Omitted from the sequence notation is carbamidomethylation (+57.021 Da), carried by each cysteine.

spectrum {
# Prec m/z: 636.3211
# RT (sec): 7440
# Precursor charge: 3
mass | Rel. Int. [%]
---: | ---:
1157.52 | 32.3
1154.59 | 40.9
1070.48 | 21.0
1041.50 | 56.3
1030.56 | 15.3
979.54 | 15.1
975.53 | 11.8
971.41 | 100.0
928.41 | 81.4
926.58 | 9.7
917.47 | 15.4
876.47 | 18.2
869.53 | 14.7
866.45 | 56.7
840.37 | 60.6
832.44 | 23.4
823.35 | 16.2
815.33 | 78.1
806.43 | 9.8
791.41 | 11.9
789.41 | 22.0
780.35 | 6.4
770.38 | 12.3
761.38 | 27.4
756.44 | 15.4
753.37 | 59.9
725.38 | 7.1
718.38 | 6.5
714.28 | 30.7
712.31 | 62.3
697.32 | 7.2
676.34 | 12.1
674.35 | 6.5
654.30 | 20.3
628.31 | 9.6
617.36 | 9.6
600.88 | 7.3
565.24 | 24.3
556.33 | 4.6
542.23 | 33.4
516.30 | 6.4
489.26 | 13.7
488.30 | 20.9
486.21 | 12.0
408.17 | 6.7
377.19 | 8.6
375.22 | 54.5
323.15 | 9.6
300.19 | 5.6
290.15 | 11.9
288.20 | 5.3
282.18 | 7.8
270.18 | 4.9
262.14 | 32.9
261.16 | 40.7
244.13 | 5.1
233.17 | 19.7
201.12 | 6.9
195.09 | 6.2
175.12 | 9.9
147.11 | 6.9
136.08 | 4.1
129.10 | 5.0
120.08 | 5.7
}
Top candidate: GHQYPAVLLLTGDHDDR
Estimated probability: 99%
Modifications: none; Molecular formula: C83H127N25O27; Calculated mass: 1905.9333 Da; Precursor error: +4.3 ppm; Matched intensity: 40%; Cleavages seen: 12 of 16; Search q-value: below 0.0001; Protein: Prolyl endopeptidase (BN1205_033470, B9QH13); Observed mass: 1905.941 Da; Order not shown by the fragments: G1-H2, P5-A6, G12-D13, H14-D15
Assignments: 136.08 [imm Y] | 175.12 [y1] | 195.09 [b2] | 290.15 [y2] | 323.15 [b3] | 377.19 [b7++] | 408.17 [y7++] | 486.21 [b4] | 542.23 [y4] | 654.30 [b6] | 674.35 [b13-H2O++] | 714.28 [y6] | 753.37 [b7] | 815.33 [y7] | 866.45 [b8] | 928.41 [y8] | 979.54 [b9] | 1041.50 [y9] | 1154.59 [y10]

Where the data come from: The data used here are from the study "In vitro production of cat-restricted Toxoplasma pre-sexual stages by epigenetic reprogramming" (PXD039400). Organisms in this study: Homo sapiens and Toxoplasma gondii RH. The digesting enzyme was trypsin. MS/MS acquired on Q Exactive HF.